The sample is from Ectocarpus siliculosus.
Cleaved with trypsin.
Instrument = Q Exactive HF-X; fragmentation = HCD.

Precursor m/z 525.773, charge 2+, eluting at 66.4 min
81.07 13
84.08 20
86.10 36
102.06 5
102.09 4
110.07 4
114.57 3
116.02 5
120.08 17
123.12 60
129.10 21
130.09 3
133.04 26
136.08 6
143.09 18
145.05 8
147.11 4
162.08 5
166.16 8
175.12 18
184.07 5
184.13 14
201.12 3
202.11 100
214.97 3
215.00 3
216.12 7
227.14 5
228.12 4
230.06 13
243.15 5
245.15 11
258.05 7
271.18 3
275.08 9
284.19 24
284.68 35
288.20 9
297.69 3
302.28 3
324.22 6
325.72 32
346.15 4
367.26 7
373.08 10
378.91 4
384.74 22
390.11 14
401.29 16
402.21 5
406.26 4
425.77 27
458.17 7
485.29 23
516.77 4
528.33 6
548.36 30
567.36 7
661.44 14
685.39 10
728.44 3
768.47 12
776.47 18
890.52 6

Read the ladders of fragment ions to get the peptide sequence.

The precursor has m/z 525.773 and charge 2+, which gives a neutral mass of 1049.531 Da.

y ladder, read from the C-terminal end, beginning with water plus a proton (19.018):
y1 175.12: +156.10 = R
y2 288.20: +113.08 = L/I
y3 401.29: +113.09 = L/I
y4 548.36: +147.07 = F
y5 661.44: +113.08 = L/I
y6 776.47: +115.03 = D
y7 890.52: +114.05 = N
Last y ion to whole peptide (MH+): 160.02 = C(+57.02)

b ladder (N-terminus first), start = proton (1.007):
b2 275.08: +274.07 = a gap that could be C(+57.02) + N
b3 390.11: +115.03 = D

Assigned peptide C[Carbamidomethyl]NDLFLLR, theoretical mass 1049.533 Da. The masses do not tell L from I, so that choice is not read from the ladders.

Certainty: very strong
Fragment assignments: 86.10: imm(L/I), 120.08: imm(F), 133.04: a1, 175.12: y1, 258.05: b2-NH3, 271.18: y2-NH3, 275.08: b2, 288.20: y2, 373.08: b3-NH3, 390.11: b3, 401.29: y3, 516.77: precursor-H2O++, 548.36: y4, 661.44: y5, 776.47: y6, 890.52: y7